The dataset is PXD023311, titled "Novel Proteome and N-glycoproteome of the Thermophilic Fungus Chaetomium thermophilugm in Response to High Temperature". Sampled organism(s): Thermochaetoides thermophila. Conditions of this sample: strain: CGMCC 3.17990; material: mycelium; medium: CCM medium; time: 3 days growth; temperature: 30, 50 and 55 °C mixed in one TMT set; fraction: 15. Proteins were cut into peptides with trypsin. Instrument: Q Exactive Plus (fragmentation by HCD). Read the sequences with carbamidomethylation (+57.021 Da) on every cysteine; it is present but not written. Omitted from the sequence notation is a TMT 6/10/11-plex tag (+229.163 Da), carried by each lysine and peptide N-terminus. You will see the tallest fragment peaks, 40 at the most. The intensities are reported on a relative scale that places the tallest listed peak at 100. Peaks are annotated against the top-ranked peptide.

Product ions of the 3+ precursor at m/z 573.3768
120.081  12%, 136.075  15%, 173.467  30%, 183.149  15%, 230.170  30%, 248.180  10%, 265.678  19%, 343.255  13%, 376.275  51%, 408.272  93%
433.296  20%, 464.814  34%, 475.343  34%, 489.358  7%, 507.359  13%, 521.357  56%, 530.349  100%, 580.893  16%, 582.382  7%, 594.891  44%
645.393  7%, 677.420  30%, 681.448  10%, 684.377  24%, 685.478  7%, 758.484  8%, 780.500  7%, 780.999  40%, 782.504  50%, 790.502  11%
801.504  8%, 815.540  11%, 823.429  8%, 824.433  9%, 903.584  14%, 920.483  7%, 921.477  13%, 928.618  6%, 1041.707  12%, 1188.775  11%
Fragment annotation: 530.349 y(3) | 408.272 b(3)++ | 521.357 b(5)++ | 376.275 y(1) | 594.891 b(6)++ | 464.814 b(4)++ | 230.170 intact tag | 677.420 y(4) | 433.296 y(2) | 265.678 y(3)++ | 903.584 y(6) | 343.255 b(1) | 1041.707 b(5) | 120.081 Imm-F | 1188.775 b(6) | 790.502 y(5) | 815.540 b(3) | 928.618 b(4)
Sequence: LKDILFPGK
Reliability: 0.99
Molecular formula: C74[13C]12H143N14[15N]3O18
Bonds covered: 7 of 8
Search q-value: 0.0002
Protein match: Peroxisomal adenine nucleotide transporter 1 (CTHT_0027420, G0S748)
Taxon: Chaetomium thermophilum
Neutral mass: 1717.109 Da
Residues whose order the peaks leave open: K2-D3